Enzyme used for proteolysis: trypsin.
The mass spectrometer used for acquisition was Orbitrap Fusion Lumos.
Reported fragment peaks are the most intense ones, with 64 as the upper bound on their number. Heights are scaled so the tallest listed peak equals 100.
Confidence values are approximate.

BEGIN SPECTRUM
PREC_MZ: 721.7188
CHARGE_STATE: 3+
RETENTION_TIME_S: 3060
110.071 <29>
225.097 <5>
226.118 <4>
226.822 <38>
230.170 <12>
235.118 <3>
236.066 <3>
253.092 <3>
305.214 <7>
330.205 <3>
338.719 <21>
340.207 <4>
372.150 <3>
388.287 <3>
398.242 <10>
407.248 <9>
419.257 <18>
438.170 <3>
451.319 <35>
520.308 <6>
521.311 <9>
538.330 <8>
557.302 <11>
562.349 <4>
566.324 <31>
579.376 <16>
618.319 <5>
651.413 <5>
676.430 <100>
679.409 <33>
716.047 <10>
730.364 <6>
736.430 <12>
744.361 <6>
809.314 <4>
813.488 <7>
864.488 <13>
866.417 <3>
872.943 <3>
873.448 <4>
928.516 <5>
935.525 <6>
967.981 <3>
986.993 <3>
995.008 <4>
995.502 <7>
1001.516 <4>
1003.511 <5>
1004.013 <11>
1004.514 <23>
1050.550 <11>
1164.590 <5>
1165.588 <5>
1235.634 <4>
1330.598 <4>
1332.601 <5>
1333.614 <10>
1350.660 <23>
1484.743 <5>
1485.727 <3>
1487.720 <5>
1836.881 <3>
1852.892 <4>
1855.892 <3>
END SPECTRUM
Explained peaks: y1 +K(+304.21) 451.319; y2 +Q 579.376; y3 +P 676.430; y3²⁺ 338.719; y4 +H 813.488; y4²⁺ 407.248; y5 +D 928.516; y7²⁺ +NA 557.302; y11 1484.743; y13²⁺ +FI 872.943; b1 +(+304.21)-N 419.257; b2 +F 566.324; b3 +I 679.409; b4 +G 736.430; b5 +Q 864.488; b6 +A 935.525; b7 +D 1050.550; b8 +N 1164.590; b9 +A 1235.634; b10 +D 1350.660; b11 +H 1487.720; b11²⁺ 744.361; y2-NH3 562.349; y3-NH3²⁺ 330.205; a2 538.330; a3 651.413; prec-NH3³⁺ 716.047; internal DH-CO 225.097; internal PQ 226.118; internal HP 235.118; internal DH 253.092; internal GQAD 372.150; internal NADH 438.170; imm(H) 110.071; whole tag 305.214; y13²⁺+i 873.448; b8+i 1165.588
Top candidate: (+304.21)-NFIGQADNADHPQK(+304.21) (confidence 99%)
Modified residues: a TMTpro tag on the N-terminus and a TMTpro tag on K14
Molecular formula: C82[13C]14H149N23[15N]4O29
Precursor mass error: -0.9 ppm
Residues whose order the peaks leave open: none